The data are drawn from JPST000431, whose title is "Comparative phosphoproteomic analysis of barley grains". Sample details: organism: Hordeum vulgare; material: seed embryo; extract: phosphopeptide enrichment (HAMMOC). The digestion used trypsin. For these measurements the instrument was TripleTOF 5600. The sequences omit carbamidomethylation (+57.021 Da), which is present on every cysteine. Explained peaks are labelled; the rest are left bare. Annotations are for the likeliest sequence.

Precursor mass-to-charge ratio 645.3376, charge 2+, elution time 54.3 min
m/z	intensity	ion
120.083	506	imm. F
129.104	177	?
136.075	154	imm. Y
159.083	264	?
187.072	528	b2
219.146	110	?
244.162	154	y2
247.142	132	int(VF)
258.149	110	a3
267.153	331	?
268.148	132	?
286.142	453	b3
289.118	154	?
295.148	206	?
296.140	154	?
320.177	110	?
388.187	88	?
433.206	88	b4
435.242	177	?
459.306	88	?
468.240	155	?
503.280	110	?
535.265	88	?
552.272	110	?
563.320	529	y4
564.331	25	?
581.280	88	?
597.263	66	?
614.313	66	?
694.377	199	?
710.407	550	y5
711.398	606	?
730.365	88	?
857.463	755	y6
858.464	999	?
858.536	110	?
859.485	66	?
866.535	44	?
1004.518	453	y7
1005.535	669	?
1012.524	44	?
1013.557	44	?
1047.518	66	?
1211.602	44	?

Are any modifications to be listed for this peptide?
No, none.

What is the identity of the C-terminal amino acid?
K, lysine.

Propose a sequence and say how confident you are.
1) GEVFFFYRPK - 99%

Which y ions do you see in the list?
y2, y4, y5, y6 and y7.

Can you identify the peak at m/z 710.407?
m/z 710.407 corresponds to y5, i.e. the last 5 residues (FYRPK), charge 1+.